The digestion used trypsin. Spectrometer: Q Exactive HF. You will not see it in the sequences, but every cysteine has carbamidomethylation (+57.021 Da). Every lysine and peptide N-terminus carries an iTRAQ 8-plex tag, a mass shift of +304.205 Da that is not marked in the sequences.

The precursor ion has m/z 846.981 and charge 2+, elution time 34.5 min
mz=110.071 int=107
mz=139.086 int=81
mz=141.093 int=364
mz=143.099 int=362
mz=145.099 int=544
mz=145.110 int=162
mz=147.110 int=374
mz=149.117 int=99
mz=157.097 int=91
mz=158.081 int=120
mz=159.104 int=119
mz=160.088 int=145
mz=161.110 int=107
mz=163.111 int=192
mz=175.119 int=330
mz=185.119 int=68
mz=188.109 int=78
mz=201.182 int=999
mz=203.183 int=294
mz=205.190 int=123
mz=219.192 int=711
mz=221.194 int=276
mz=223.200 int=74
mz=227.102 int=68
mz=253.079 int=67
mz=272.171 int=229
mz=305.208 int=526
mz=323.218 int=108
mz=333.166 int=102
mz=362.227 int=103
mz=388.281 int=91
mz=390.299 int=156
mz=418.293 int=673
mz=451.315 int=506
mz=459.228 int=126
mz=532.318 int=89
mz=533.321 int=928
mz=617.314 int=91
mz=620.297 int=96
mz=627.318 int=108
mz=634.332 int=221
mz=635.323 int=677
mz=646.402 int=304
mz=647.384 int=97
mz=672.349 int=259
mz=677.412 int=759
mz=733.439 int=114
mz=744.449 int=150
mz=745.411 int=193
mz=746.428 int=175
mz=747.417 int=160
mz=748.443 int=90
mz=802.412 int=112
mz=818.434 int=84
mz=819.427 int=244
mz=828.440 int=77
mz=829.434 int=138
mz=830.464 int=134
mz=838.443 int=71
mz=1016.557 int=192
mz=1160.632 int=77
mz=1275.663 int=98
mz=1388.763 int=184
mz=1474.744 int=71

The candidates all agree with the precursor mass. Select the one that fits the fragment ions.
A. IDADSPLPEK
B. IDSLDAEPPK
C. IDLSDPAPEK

Answer C: IDLSDPAPEK.

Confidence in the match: 99%
Marked peaks:
- b2, 533.321
- y3, 677.412
- b1, 418.293
- whole tag, 305.208
- y1, 451.315
- b3, 646.402
- b7, 1016.557
- a1, 390.299
- b5-H2O, 830.464
- b4, 733.439
- y9, 1275.663
- y4, 748.443
- y8, 1160.632